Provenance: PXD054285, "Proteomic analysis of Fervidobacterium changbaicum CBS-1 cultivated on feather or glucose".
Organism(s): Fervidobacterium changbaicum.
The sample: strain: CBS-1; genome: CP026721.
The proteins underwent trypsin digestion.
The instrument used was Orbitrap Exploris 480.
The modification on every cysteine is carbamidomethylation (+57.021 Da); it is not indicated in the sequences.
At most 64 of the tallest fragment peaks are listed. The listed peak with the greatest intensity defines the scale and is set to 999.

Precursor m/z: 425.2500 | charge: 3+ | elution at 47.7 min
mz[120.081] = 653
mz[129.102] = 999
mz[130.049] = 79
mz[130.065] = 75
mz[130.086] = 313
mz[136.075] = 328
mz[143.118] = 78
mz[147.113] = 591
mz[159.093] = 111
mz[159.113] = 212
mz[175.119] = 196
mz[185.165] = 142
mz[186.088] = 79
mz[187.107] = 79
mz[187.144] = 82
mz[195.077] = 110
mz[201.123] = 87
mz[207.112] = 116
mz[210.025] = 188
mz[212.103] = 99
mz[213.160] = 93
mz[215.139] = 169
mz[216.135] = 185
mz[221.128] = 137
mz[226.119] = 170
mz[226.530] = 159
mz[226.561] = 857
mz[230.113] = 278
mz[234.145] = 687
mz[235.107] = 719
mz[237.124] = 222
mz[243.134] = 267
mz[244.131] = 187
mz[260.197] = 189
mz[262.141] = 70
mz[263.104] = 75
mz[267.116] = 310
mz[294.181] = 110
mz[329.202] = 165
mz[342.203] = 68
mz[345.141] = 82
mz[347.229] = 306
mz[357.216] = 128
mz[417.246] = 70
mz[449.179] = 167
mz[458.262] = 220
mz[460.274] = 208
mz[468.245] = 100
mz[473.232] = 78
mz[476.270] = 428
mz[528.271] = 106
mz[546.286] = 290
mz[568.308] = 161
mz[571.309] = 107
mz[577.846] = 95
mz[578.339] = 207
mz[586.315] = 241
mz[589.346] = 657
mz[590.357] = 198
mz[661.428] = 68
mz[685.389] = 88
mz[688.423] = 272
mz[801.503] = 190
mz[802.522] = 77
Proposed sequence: TQDKLVLELSK
Confidence: near certain, 99%
Chemical formula: C56H100N14O19
Calculated monoisotopic mass: 1272.7289 Da
Explained intensity: 46%
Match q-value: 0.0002
Ions assigned:
  129.102 y1-H2O
  130.086 y1-NH3
  147.113 y1
  212.103 b2-H2O
  216.135 y2-H2O
  230.113 b2
  234.145 y2
  237.124 b4 2+
  342.203 VLE internal
  345.141 b3
  347.229 y3
  357.216 DKL internal
  458.262 y4-H2O
  473.232 b4
  476.270 y4
  568.308 b5-H2O
  577.846 y10-H2O 2+
  578.339 y10-NH3 2+
  586.315 b5
  589.346 y5
  685.389 b6
  688.423 y6
  801.503 y7